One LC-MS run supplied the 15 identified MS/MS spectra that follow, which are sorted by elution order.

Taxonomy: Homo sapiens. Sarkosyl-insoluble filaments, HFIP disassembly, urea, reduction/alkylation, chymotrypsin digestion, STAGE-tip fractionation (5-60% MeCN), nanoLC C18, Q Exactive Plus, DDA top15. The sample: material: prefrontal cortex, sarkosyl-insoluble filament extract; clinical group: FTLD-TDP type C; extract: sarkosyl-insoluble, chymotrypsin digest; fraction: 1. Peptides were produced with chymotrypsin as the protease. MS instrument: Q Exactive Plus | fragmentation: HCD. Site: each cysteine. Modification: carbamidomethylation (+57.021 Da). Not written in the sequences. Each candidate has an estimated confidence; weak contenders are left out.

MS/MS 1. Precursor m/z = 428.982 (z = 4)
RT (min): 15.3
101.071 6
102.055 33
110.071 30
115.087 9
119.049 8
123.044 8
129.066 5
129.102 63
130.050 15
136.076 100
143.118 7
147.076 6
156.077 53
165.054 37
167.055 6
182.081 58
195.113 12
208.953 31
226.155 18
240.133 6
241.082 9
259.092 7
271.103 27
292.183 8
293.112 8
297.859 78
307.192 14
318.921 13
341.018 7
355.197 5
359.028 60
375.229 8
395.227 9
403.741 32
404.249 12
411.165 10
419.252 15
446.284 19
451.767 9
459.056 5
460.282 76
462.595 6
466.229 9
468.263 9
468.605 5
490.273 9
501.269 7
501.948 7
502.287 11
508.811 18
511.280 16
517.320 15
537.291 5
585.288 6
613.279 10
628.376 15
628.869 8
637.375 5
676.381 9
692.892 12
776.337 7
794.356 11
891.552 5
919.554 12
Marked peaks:
| m/z | ion |
|---|---|
| 101.07 | Imm-Q |
| 102.06 | Imm-E |
| 110.07 | Imm-H |
| 129.07 | internal-AG |
| 136.08 | Imm-Y |
| 182.08 | y1 |
| 226.16 | internal-PK |
| 241.08 | internal-EE-H2O |
| 259.09 | internal-EE |
| 293.11 | y2-H2O |
| 307.19 | b8+++ |
| 355.20 | internal-PKE |
| 375.23 | b6++ |
| 395.23 | b7-NH3++ |
| 403.74 | b7++ |
| 404.25 | b3-H2O |
| 451.77 | b8-NH3++ |
| 460.28 | b8++ |
| 468.26 | b12+++ |
| 508.81 | b9++ |
| 511.28 | b13+++ |
| 613.28 | internal-PKEEE |
| 628.38 | b11-H2O++ |
| 628.87 | b11-NH3++ |
| 637.38 | b11++ |
| 692.89 | b12-H2O++ |
| 776.34 | y6-H2O |
| 794.36 | y6 |
| 919.55 | b8 |
Peptide: HRKKQAGIPKEEEY 99%
Elemental formula: C75H121N23O23
Bonds covered: 7 of 13
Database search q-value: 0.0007

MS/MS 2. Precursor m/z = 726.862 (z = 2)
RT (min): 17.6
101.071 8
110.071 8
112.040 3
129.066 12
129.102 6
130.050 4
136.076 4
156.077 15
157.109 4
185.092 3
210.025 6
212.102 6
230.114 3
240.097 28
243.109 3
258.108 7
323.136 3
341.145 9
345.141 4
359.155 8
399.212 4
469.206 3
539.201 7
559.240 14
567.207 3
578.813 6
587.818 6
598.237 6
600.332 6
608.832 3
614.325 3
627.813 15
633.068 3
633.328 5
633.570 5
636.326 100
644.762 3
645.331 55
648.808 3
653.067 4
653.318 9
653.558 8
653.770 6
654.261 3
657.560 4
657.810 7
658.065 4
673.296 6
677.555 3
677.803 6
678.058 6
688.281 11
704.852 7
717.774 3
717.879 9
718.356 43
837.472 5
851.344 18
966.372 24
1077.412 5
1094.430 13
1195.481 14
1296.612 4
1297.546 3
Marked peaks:
| m/z | ion |
|---|---|
| 101.07 | Imm-Q |
| 136.08 | Imm-Y |
| 578.81 | b10++ |
| 627.81 | b11-NH3++ |
| 636.33 | b11++ |
| 648.81 | y11++ |
| 718.36 | precursor-NH3++ |
| 837.47 | b7-NH3 |
| 1296.61 | y11 |
Peptide: RVSVRQQSTNDY 85%
Elemental formula: C59H97N21O22
Bonds covered: 3 of 11
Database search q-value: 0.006

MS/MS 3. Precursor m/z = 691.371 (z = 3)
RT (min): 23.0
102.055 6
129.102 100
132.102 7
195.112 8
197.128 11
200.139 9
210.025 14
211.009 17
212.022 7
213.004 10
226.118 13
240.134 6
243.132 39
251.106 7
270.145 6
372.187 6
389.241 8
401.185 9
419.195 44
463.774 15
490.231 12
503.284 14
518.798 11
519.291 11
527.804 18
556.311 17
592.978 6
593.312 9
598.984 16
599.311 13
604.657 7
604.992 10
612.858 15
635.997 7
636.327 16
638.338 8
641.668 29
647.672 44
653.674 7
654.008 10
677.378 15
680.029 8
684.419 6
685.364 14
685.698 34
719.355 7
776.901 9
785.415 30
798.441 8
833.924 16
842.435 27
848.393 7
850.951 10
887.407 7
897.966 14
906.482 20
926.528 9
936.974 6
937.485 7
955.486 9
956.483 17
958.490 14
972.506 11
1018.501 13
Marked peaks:
| m/z | ion |
|---|---|
| 102.06 | Imm-E |
| 132.10 | y1 |
| 200.14 | b2 |
| 243.13 | y2-H2O |
| 270.15 | b5-NH3++ |
| 372.19 | internal-EKN |
| 389.24 | y3 |
| 463.77 | b8++ |
| 503.28 | y4 |
| 518.80 | b9-H2O++ |
| 519.29 | b9-NH3++ |
| 527.80 | b9++ |
| 556.31 | b5 |
| 612.86 | b11++ |
| 677.38 | b12++ |
| 685.36 | precursor-H2O+++ |
| 685.70 | precursor-NH3+++ |
| 719.36 | y6 |
| 776.90 | b14-NH3++ |
| 785.42 | b14++ |
| 798.44 | b7 |
| 833.92 | b15-NH3++ |
| 842.44 | b15++ |
| 848.39 | y7 |
| 897.97 | b16-NH3++ |
| 906.48 | b16++ |
| 926.53 | b8 |
| 936.97 | y16++ |
| 972.51 | y17++ |
| 1018.50 | y9 |
Peptide: KANLEKNKQGLETDNKEL 99%
Elemental formula: C87H150N26O32
Bonds covered: 12 of 17
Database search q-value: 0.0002

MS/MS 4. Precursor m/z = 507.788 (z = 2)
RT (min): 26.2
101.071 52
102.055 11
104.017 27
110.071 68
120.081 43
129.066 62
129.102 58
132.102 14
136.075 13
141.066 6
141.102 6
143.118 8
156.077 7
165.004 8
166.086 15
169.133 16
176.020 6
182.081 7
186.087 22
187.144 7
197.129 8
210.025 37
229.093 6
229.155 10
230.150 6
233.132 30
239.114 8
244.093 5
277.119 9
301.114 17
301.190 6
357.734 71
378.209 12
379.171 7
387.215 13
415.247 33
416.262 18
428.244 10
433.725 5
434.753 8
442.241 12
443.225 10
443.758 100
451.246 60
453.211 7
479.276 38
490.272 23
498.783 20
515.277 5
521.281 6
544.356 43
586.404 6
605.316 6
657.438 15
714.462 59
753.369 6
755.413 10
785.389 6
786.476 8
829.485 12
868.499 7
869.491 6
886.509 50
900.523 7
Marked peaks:
| m/z | ion |
|---|---|
| 101.07 | a2 |
| 129.07 | b2 |
| 132.10 | y1 |
| 186.09 | b3 |
| 244.09 | internal-AGD |
| 301.11 | b4 |
| 357.73 | y7++ |
| 378.21 | b8++ |
| 415.25 | y8++ |
| 416.26 | y4 |
| 433.73 | b10-NH3++ |
| 434.75 | y9-H2O++ |
| 442.24 | b10++ |
| 443.76 | y9++ |
| 453.21 | b6-H2O |
| 479.28 | y10++ |
| 498.78 | precursor-H2O++ |
| 544.36 | y5 |
| 657.44 | y6 |
| 714.46 | y7 |
| 755.41 | b8 |
| 829.49 | y8 |
| 868.50 | y9-H2O |
| 869.49 | y9-NH3 |
| 886.51 | y9 |
Peptide: GAGDGLKRGAL 99%
Elemental formula: C42H75N15O14
Bonds covered: 9 of 10
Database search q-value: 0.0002

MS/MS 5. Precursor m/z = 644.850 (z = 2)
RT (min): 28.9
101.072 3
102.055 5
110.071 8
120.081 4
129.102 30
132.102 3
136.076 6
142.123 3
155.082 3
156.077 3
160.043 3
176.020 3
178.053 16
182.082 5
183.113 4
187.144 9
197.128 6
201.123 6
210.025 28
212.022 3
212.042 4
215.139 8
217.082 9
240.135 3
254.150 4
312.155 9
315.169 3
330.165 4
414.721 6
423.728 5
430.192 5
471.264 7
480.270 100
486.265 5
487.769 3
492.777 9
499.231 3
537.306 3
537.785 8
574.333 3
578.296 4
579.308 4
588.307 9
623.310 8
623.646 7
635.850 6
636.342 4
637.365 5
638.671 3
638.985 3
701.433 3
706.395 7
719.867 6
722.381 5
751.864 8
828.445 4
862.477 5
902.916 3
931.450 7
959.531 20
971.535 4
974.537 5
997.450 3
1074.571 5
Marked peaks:
| m/z | ion |
|---|---|
| 132.10 | y1 |
| 155.08 | internal-PG |
| 187.14 | a2 |
| 197.13 | b2-H2O |
| 215.14 | b2 |
| 217.08 | internal-TD |
| 254.15 | internal-PGV |
| 312.16 | b3-H2O |
| 330.17 | b3 |
| 471.26 | y9-H2O++ |
| 480.27 | y9++ |
| 537.79 | y10++ |
| 578.30 | y5 |
| 579.31 | b11++ |
| 588.31 | y11++ |
| 635.85 | precursor-H2O++ |
| 636.34 | precursor-NH3++ |
| 706.40 | y6 |
| 862.48 | y8 |
| 959.53 | y9 |
| 1074.57 | y10 |
Peptide: ITDPGVKKCGTL 99%
Elemental formula: C55H97N15O18S
Bonds covered: 7 of 11
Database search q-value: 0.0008

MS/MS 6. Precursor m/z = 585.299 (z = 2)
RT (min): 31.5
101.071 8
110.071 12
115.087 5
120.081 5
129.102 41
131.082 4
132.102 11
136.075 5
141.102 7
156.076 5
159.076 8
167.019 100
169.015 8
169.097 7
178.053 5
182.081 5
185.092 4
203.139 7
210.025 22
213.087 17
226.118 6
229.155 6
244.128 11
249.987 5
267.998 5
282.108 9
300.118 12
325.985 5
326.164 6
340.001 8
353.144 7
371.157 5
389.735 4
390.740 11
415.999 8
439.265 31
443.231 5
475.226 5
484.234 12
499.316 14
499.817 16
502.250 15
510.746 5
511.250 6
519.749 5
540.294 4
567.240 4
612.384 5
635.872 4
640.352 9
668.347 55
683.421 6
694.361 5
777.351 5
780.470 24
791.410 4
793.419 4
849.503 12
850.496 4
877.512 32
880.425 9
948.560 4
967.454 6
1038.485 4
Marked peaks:
| m/z | ion |
|---|---|
| 101.07 | a2 |
| 132.10 | y1 |
| 203.14 | y2 |
| 282.11 | internal-PDS-H2O |
| 300.12 | internal-PDS |
| 326.16 | b7-NH3++ |
| 371.16 | internal-PDSA |
| 443.23 | b5 |
| 475.23 | b10-H2O++ |
| 484.23 | b10++ |
| 502.25 | y5 |
| 510.75 | b11-H2O++ |
| 519.75 | b11++ |
| 540.29 | b6 |
| 640.35 | a7 |
| 668.35 | b7 |
| 880.43 | b9 |
| 967.45 | b10 |
| 1038.49 | b11 |
Peptide: GAGRTPQPDSAL 99%
Elemental formula: C48H80N16O18
Bonds covered: 6 of 11
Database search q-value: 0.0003

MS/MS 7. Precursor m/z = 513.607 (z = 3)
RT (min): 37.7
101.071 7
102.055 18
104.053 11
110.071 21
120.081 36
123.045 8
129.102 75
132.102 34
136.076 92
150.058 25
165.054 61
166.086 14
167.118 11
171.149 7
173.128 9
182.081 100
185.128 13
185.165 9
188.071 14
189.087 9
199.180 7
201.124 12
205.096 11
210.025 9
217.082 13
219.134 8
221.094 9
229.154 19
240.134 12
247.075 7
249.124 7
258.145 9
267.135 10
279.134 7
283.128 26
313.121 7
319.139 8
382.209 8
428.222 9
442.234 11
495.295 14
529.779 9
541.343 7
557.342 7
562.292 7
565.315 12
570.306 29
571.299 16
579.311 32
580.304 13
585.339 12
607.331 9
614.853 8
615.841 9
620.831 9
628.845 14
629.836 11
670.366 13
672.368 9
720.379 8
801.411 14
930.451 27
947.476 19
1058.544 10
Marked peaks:
| m/z | ion |
|---|---|
| 102.06 | Imm-E |
| 136.08 | Imm-Y |
| 182.08 | y1 |
| 185.17 | a2 |
| 283.13 | y2 |
| 529.78 | b9++ |
| 557.34 | a5 |
| 570.31 | b10-H2O++ |
| 579.31 | b10++ |
| 585.34 | b5 |
| 628.85 | b11++ |
| 670.37 | b12-H2O++ |
| 672.37 | b6 |
| 720.38 | y12++ |
| 801.41 | b7 |
| 930.45 | b8 |
| 1058.54 | b9 |
Peptide: VLRSESEEKVVTY 99%
Elemental formula: C67H111N17O24
Bonds covered: 9 of 12
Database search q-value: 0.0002

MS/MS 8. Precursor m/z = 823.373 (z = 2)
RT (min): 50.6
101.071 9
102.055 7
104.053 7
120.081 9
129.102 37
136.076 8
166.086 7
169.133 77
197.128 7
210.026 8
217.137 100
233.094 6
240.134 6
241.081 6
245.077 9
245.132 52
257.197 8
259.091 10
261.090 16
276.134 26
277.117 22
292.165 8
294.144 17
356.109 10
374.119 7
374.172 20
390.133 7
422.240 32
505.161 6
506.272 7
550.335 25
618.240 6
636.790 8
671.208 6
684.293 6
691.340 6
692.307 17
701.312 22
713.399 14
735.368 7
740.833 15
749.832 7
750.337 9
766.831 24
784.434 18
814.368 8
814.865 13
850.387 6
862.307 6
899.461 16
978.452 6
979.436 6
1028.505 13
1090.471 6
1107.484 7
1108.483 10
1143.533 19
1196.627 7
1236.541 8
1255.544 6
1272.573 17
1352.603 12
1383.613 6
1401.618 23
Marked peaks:
| m/z | ion |
|---|---|
| 101.07 | Imm-Q |
| 102.06 | Imm-E |
| 104.05 | Imm-M |
| 120.08 | Imm-F |
| 136.08 | Imm-Y |
| 166.09 | y1 |
| 217.14 | a2 |
| 233.09 | internal-ME-CO |
| 241.08 | internal-EE-H2O |
| 245.08 | internal-ED |
| 245.13 | b2 |
| 257.20 | internal-KK |
| 259.09 | internal-EE |
| 261.09 | internal-ME |
| 276.13 | y2-H2O |
| 277.12 | y2-NH3 |
| 292.17 | internal-YK |
| 294.14 | y2 |
| 356.11 | internal-EED-H2O |
| 374.12 | internal-EED |
| 374.17 | b3 |
| 390.13 | internal-MEE |
| 422.24 | y3 |
| 505.16 | internal-MEED |
| 550.34 | y4 |
| 618.24 | b5 |
| 636.79 | y10++ |
| 692.31 | y11-H2O++ |
| 701.31 | y11++ |
| 713.40 | y5 |
| 740.83 | b12++ |
| 766.83 | y12++ |
| 784.43 | y6 |
| 814.37 | precursor-H2O++ |
| 814.87 | precursor-NH3++ |
| 862.31 | b7 |
| 899.46 | y7 |
| 1028.51 | y8 |
| 1143.53 | y9 |
| 1255.54 | y10-NH3 |
| 1272.57 | y10 |
| 1352.60 | b11 |
| 1383.61 | y11-H2O |
| 1401.62 | y11 |
Peptide: LMEEDEDAYKKQF 99%
Elemental formula: C72H108N16O26S
Bonds covered: 12 of 12
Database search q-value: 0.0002

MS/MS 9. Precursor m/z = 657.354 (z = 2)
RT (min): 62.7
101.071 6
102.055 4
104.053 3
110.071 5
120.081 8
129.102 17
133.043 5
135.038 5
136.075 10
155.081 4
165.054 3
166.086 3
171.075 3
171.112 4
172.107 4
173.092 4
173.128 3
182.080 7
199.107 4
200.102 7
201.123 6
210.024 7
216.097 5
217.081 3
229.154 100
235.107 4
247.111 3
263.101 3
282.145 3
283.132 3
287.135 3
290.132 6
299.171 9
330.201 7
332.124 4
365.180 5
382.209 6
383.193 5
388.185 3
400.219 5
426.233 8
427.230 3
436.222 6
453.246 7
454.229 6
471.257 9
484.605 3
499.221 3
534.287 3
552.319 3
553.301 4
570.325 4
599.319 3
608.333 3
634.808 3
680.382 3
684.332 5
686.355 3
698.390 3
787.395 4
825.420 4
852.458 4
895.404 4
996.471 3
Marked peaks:
| m/z | ion |
|---|---|
| 101.07 | a1 |
| 155.08 | internal-TA-H2O |
| 171.11 | internal-AV |
| 172.11 | a2 |
| 173.09 | internal-TA |
| 173.13 | internal-VT-CO |
| 199.11 | internal-TP |
| 200.10 | b2 |
| 201.12 | internal-VT |
| 216.10 | internal-NT |
| 229.15 | y2 |
| 282.15 | b3-NH3 |
| 287.14 | internal-TAN |
| 299.17 | b3 |
| 330.20 | y3 |
| 382.21 | b4-H2O |
| 383.19 | b4-NH3 |
| 388.19 | internal-TANT |
| 400.22 | b4 |
| 426.23 | y4-H2O |
| 453.25 | b5-H2O |
| 454.23 | b5-NH3 |
| 471.26 | b5 |
| 552.32 | b6-H2O |
| 553.30 | b6-NH3 |
| 570.33 | b6 |
| 698.39 | b7 |
| 852.46 | b9-H2O |
Peptide: QAVTAVQTANTPL 99%
Elemental formula: C56H96N16O20
Bonds covered: 8 of 12
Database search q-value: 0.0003

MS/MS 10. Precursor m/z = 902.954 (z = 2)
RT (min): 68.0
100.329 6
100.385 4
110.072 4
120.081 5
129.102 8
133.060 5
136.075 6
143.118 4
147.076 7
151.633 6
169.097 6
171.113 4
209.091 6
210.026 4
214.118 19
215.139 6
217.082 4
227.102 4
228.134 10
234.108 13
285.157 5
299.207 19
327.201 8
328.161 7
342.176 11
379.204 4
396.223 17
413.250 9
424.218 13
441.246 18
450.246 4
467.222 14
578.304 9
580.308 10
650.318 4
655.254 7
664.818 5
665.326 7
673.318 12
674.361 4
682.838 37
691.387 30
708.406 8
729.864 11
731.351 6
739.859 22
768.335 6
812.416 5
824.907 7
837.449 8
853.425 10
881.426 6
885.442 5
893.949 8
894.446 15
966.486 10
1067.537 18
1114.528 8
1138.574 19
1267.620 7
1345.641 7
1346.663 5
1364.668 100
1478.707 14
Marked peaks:
| m/z | ion |
|---|---|
| 129.10 | a2 |
| 136.08 | Imm-Y |
| 143.12 | internal-GL-CO |
| 171.11 | internal-GL |
| 209.09 | internal-PE-H2O |
| 214.12 | b3 |
| 227.10 | internal-PE |
| 228.13 | internal-LN |
| 285.16 | internal-GLN |
| 299.21 | a4 |
| 327.20 | b4 |
| 342.18 | internal-GGLN |
| 413.25 | a5 |
| 424.22 | b5-NH3 |
| 441.25 | b5 |
| 467.22 | y3 |
| 580.31 | y4 |
| 650.32 | b7-NH3 |
| 682.84 | y11++ |
| 691.39 | y5-NH3 |
| 708.41 | y5 |
| 731.35 | y12-NH3++ |
| 739.86 | y12++ |
| 812.42 | b15++ |
| 824.91 | y14++ |
| 837.45 | y6 |
| 853.43 | y15++ |
| 893.95 | precursor-H2O++ |
| 894.45 | precursor-NH3++ |
| 966.49 | y7 |
| 1067.54 | y8 |
| 1138.57 | y9 |
| 1267.62 | y10 |
| 1346.66 | y11-H2O |
| 1364.67 | y11 |
| 1478.71 | y12 |
Peptide: VGGLNPEATEEKIREY 99%
Elemental formula: C78H125N21O28
Bonds covered: 14 of 15
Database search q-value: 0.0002

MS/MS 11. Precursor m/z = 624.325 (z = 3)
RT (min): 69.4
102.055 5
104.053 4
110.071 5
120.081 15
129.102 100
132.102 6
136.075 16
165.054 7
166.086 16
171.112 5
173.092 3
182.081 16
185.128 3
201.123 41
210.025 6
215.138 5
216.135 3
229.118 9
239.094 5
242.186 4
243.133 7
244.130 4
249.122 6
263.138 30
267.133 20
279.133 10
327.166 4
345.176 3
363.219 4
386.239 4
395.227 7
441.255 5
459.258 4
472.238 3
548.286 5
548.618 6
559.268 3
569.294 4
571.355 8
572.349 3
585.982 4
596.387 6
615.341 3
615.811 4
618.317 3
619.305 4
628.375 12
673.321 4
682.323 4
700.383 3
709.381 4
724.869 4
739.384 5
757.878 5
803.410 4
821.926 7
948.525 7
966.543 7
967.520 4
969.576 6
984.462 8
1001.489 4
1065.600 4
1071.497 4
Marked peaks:
| m/z | ion |
|---|---|
| 104.05 | Imm-M |
| 120.08 | Imm-F |
| 166.09 | y1 |
| 201.12 | a2 |
| 229.12 | b2 |
| 249.12 | y2-H2O |
| 267.13 | y2 |
| 345.18 | internal-LGSS |
| 386.24 | internal-SKLG |
| 395.23 | y3 |
| 459.26 | internal-KDSK |
| 472.24 | b4 |
| 548.29 | y15+++ |
| 548.62 | y15+++ 13C |
| 559.27 | b5 |
| 585.98 | y16+++ |
| 618.32 | precursor-H2O+++ |
| 673.32 | b13-H2O++ |
| 682.32 | b13++ |
| 709.38 | y6 |
| 757.88 | y14++ |
| 821.93 | y15++ |
| 1071.50 | y10 |
Peptide: DIKDSKLGSSMNSIKTF 99%
Elemental formula: C80H135N21O28S
Bonds covered: 11 of 16
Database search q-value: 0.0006

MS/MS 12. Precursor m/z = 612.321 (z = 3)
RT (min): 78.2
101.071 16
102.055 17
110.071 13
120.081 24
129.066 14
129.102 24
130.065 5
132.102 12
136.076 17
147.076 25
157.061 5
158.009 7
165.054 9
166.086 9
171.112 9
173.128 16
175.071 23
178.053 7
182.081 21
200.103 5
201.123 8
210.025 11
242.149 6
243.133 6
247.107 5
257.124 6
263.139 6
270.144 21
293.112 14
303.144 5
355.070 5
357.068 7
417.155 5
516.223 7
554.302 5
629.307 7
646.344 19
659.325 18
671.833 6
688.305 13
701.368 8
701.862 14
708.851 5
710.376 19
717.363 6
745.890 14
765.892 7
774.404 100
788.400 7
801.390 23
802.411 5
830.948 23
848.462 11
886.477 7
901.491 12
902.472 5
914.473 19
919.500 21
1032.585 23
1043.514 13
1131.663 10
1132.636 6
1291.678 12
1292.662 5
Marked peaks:
| m/z | ion |
|---|---|
| 101.07 | Imm-Q |
| 129.07 | internal-GA |
| 132.10 | y1 |
| 147.08 | a2 |
| 157.06 | b2-H2O |
| 171.11 | internal-LG |
| 173.13 | internal-SL-CO |
| 175.07 | b2 |
| 200.10 | internal-AQ |
| 201.12 | internal-SL |
| 242.15 | internal-LGA |
| 257.12 | internal-GAQ |
| 270.14 | b3-H2O |
| 417.16 | internal-GAQC |
| 554.30 | y15+++ |
| 646.34 | y11++ |
| 701.37 | y12-H2O++ |
| 701.86 | y12-NH3++ |
| 710.38 | y12++ |
| 745.89 | y13++ |
| 765.89 | y14-NH3++ |
| 774.40 | y14++ |
| 830.95 | y15++ |
| 848.46 | y7 |
| 901.49 | y8-H2O |
| 902.47 | y8-NH3 |
| 919.50 | y8 |
| 1032.59 | y9 |
| 1131.66 | y10 |
| 1291.68 | y11 |
Peptide: SSLGAQCVIASRKMDVL 99%
Elemental formula: C76H135N23O25S2
Bonds covered: 10 of 16
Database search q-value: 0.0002

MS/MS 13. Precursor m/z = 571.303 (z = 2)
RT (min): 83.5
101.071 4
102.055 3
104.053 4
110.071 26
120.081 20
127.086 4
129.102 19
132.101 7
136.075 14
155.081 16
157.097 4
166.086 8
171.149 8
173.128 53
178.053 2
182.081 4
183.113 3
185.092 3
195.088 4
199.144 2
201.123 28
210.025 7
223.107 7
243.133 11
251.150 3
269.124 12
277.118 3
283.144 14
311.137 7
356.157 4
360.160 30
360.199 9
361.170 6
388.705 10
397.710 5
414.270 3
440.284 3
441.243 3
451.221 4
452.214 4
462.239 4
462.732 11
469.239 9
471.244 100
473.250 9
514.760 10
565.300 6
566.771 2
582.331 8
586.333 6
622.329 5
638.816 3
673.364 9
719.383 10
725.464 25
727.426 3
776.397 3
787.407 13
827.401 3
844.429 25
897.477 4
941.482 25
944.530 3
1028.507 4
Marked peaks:
| m/z | ion |
|---|---|
| 110.07 | Imm-H |
| 120.08 | Imm-F |
| 127.09 | internal-PG-CO |
| 155.08 | internal-PG |
| 157.10 | internal-SP-CO |
| 166.09 | y1 |
| 173.13 | a2 |
| 183.11 | b2-H2O |
| 185.09 | internal-SP |
| 195.09 | internal-HG |
| 201.12 | b2 |
| 223.11 | y2 |
| 251.15 | internal-IH |
| 269.12 | internal-PGN |
| 356.16 | internal-SPGN |
| 441.24 | a5 |
| 452.21 | b5-NH3 |
| 462.24 | y9-H2O++ |
| 462.73 | y9-NH3++ |
| 469.24 | b5 |
| 471.24 | y9++ |
| 473.25 | y4 |
| 514.76 | y10++ |
| 586.33 | y5 |
| 673.36 | y6 |
| 787.41 | y7 |
| 827.40 | y8-NH3 |
| 844.43 | y8 |
| 941.48 | y9 |
| 1028.51 | y10 |
Peptide: ISPGNSLIHGF 99%
Elemental formula: C52H80N14O15
Bonds covered: 9 of 10
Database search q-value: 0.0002

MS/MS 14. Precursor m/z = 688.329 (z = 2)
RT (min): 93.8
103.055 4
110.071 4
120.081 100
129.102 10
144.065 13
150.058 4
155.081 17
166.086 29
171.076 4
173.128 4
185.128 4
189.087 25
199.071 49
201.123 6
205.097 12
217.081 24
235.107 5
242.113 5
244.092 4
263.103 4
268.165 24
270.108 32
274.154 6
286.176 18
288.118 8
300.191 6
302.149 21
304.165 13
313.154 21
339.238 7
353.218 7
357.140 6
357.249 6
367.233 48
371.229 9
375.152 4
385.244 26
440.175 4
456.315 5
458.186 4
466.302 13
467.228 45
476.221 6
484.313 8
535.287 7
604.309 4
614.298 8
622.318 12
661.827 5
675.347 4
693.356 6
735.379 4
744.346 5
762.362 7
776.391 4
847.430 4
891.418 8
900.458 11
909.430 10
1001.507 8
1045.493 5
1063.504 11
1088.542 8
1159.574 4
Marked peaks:
| m/z | ion |
|---|---|
| 120.08 | Imm-F |
| 155.08 | internal-PG |
| 166.09 | y1 |
| 189.09 | a2 |
| 199.07 | b2-H2O |
| 205.10 | internal-GF |
| 217.08 | b2 |
| 270.11 | b3-H2O |
| 288.12 | b3 |
| 302.15 | internal-FPG |
| 313.15 | y2 |
| 357.14 | b4-H2O |
| 375.15 | b4 |
| 458.19 | b5-H2O |
| 467.23 | y4 |
| 614.30 | y5 |
| 744.35 | b8-H2O |
| 762.36 | b8 |
| 891.42 | b9-H2O |
| 900.46 | y8 |
| 909.43 | b9 |
| 1001.51 | y9 |
| 1045.49 | b11-H2O |
| 1063.50 | b11 |
| 1088.54 | y10 |
| 1159.57 | y11 |
Peptide: DTASTGKTFPGFF 99%
Elemental formula: C64H90N14O20
Bonds covered: 8 of 12
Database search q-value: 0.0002

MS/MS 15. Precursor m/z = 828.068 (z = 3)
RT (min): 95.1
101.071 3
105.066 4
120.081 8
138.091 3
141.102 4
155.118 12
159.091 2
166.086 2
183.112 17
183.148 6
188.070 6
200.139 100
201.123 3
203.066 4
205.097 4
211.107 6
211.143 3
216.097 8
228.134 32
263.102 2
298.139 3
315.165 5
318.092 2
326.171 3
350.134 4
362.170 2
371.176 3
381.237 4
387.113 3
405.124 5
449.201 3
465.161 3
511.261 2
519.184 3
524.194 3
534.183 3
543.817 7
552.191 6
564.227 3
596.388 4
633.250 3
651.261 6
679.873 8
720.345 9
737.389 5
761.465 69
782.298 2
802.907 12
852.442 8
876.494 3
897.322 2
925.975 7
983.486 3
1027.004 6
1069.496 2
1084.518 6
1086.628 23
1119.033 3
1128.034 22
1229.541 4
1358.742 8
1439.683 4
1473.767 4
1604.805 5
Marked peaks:
| m/z | ion |
|---|---|
| 101.07 | Imm-Q |
| 120.08 | Imm-F |
| 166.09 | y1 |
| 183.11 | internal-LS-H2O |
| 183.15 | internal-PL-CO |
| 200.14 | a2 |
| 201.12 | internal-LS |
| 203.07 | internal-SD |
| 211.11 | b2-NH3 |
| 211.14 | internal-PL |
| 216.10 | internal-SQ |
| 228.13 | b2 |
| 263.10 | internal-DF |
| 298.14 | b3-NH3 |
| 315.17 | b3 |
| 318.09 | internal-DSD |
| 326.17 | internal-PLD |
| 350.13 | internal-SDF |
| 362.17 | internal-DFV |
| 381.24 | y6++ |
| 405.12 | internal-SDSD |
| 449.20 | internal-SDFV |
| 465.16 | internal-DSDF |
| 543.82 | y9++ |
| 596.39 | internal-PRKTI |
| 679.87 | y12++ |
| 737.39 | y13++ |
| 761.47 | y6 |
| 802.91 | y14++ |
| 852.44 | y15++ |
| 876.49 | y7 |
| 925.98 | y16++ |
| 983.49 | y17++ |
| 1027.00 | y18++ |
| 1084.52 | y19++ |
| 1086.63 | y9 |
| 1119.03 | y20-H2O++ |
| 1128.03 | y20++ |
| 1358.74 | y12 |
| 1473.77 | y13 |
| 1604.81 | y14 |
Peptide: NLSDSDFVMDGSQPLDPRKTIF 99%
Elemental formula: C108H168N28O37S
Bonds covered: 13 of 21
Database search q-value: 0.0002